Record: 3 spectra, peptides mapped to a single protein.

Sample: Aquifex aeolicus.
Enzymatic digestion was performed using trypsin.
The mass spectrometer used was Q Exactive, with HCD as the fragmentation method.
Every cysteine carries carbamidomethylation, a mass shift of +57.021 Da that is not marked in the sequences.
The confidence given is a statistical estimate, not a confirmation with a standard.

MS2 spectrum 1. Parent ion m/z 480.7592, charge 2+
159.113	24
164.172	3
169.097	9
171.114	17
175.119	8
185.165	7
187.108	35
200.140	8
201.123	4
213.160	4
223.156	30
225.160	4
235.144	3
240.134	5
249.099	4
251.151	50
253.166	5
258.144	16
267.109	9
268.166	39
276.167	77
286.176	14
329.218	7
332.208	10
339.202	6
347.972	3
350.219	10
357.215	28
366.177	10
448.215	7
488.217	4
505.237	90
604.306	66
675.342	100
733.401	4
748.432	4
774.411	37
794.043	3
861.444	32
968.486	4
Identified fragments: 159.113 is a2 | 169.097 is b2-H2O | 171.114 is internal VA | 175.119 is y1 | 187.108 is b2 | 240.134 is internal SVA-H2O | 258.144 is internal SVA | 268.166 is b3-H2O | 276.167 is y2 | 286.176 is b3 | 329.218 is a4 | 339.202 is b4-H2O | 357.215 is b4 | 448.215 is y4 | 505.237 is y5 | 604.306 is y6 | 675.342 is y7 | 774.411 is y8 | 861.444 is y9
Sequence: VSVAVGGDTR
Match probability: 0.99

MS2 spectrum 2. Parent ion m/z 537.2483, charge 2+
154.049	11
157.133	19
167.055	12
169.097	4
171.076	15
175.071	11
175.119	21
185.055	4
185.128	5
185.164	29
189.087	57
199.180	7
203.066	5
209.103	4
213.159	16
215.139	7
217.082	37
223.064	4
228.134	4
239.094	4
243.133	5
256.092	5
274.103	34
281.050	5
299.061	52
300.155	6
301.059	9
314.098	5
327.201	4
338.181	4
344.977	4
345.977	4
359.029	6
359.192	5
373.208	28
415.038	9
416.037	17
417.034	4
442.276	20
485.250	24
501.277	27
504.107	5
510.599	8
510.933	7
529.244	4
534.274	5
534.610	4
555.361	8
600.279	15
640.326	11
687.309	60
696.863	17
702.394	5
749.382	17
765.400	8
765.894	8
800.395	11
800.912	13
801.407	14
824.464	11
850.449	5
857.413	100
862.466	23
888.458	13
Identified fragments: 175.119 is y1 | 189.087 is a2 | 217.082 is b2 | 256.092 is b3-H2O | 274.103 is b3 | 300.155 is internal EGL | 338.181 is y2 | 485.250 is y3 | 600.279 is y4 | 687.309 is y5 | 800.395 is y6 | 857.413 is y7
Sequence: SEGLSDFYR
Match probability: 0.99

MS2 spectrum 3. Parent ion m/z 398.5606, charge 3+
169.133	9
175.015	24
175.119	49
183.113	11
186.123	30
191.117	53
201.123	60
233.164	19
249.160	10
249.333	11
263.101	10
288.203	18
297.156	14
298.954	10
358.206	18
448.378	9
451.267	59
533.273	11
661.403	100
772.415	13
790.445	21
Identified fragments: 175.119 is y1 | 186.123 is internal GK | 191.117 is a2 | 288.203 is y2 | 451.267 is y3 | 533.273 is b5 | 661.403 is y5 | 790.445 is y6
Sequence: AFGKEPIYLR
Match probability: 0.99

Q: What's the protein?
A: tRNA uridine 5-carboxymethylaminomethyl modification enzyme MnmG (mnmG, O66962).

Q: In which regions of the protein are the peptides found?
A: SEGLSDFYR (181-189), AFGKEPIYLR (402-411), VSVAVGGDTR (492-501).

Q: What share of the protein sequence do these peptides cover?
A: 5%, that is 29 of 617 residues.